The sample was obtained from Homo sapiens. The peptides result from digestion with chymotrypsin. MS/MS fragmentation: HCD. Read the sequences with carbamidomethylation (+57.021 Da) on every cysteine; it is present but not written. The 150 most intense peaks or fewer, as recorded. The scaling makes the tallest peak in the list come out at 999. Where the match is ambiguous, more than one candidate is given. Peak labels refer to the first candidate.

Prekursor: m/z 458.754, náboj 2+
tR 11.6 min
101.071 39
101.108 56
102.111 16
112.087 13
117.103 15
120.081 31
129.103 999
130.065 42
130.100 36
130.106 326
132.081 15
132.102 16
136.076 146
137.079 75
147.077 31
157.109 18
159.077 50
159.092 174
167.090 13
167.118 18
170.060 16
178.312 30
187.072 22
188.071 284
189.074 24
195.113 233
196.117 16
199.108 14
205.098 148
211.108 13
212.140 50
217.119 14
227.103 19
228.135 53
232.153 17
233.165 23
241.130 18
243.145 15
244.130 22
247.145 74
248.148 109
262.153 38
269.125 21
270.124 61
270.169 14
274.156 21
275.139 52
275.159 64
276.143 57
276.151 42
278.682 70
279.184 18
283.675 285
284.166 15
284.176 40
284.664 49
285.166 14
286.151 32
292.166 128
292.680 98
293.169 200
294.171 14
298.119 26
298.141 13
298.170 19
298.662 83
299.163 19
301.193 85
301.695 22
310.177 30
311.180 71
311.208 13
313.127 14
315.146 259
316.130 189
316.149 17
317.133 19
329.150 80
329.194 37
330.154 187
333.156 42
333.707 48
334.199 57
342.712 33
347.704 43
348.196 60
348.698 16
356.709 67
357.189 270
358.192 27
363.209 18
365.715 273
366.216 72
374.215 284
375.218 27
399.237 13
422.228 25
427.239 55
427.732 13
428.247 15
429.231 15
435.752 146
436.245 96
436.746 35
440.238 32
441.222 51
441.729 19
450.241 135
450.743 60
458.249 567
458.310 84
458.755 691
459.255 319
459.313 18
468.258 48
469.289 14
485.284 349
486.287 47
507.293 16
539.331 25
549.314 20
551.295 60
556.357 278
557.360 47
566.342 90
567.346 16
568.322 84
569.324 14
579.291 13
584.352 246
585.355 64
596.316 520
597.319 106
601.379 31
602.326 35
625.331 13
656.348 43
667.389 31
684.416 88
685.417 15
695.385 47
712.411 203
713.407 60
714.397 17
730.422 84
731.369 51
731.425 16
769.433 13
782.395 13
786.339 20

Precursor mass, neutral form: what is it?
915.493 Da [(m/z − 1.00728) × 2].

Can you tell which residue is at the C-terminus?
Tryptophan, W.

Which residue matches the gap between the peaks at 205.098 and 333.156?
The match is glutamine (Q): gap 128.058, residue mass 128.059.

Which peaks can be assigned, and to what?
205.10: y1, 333.16: y2, 286.15: b2, 357.19: b3, 485.28: b4, 243.15: b4^2+, 584.35: b5, 292.68: b5^2+, 712.41: b6, 356.71: b6^2+, 315.15: y2-H2O, 316.13: y2-NH3, 269.13: b2-NH3, 468.26: b4-NH3, 566.34: b5-H2O, 283.68: b5-H2O^2+, 284.17: b5-NH3^2+, 695.39: b6-NH3, 347.70: b6-H2O^2+, 348.20: b6-NH3^2+, 329.19: a3, 556.36: a5, 684.42: a6, 450.24: parent-NH3^2+, 458.76: parent^2+, 101.07: immonium Q, 101.11: immonium K, 112.09: immonium R-NH3, 159.09: immonium W, 284.18: b5-H2O^2+ 13C, 316.15: y2-H2O 13C, 317.13: y2-NH3 13C, 348.70: b6-NH3^2+ 13C, 358.19: b3 13C, 450.74: parent-NH3^2+ 13C, 459.26: parent^2+ 13C, 486.29: b4 13C, 557.36: a5 13C, 567.35: b5-H2O 13C, 585.36: b5 13C, 685.42: a6 13C

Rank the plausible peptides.
REAKVQW (confidence 99%)

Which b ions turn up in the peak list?
b2, b3, b4, b5 and b6.

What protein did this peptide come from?
Immunoglobulin kappa constant (IGKC, P01834), residues 35 to 41; number of other genes with the same peptide: 1.